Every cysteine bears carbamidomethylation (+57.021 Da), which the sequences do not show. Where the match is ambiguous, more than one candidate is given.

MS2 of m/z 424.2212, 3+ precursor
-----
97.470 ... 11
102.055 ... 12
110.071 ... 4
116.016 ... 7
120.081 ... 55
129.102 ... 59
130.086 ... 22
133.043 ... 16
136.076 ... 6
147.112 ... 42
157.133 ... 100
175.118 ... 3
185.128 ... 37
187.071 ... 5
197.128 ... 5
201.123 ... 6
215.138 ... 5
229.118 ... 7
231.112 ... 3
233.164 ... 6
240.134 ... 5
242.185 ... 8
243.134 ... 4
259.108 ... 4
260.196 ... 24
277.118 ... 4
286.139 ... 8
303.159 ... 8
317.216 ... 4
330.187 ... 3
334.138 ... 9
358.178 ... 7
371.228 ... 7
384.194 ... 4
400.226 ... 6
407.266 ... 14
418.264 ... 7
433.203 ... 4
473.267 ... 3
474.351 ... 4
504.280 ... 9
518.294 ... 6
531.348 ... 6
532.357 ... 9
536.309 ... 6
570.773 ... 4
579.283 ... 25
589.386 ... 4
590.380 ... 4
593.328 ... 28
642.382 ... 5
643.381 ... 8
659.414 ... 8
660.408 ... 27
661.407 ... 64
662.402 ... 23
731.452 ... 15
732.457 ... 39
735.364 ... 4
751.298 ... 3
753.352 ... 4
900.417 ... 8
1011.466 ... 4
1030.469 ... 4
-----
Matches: {"LKEFCGEFLK": "99%"}
Mods: only the fixed ones; Precursor error: -0.8 ppm; Matched intensity: 41%; From protein: Kelch-like protein 11 (KLHL11, Q9NVR0); Location: 188-197
Marked peaks: y1-H2O = 129.10 | imm F = 120.08 | y1 = 147.11 | y5 = 593.33 | y9^2+ = 579.28 | y2 = 260.20 | y1-NH3 = 130.09 | imm C(cam) = 133.04 | y3 = 407.27 | imm E = 102.06 | int(GEF) = 334.14 | y7 = 900.42 | b2 = 242.19 | b3 = 371.23 | b4 = 518.29 | y4 = 536.31 | b6 = 735.36 | y6 = 753.35 | b8 = 1011.47 | y9-NH3^2+ = 570.77

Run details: The sample comes from Homo sapiens. Run on Q Exactive.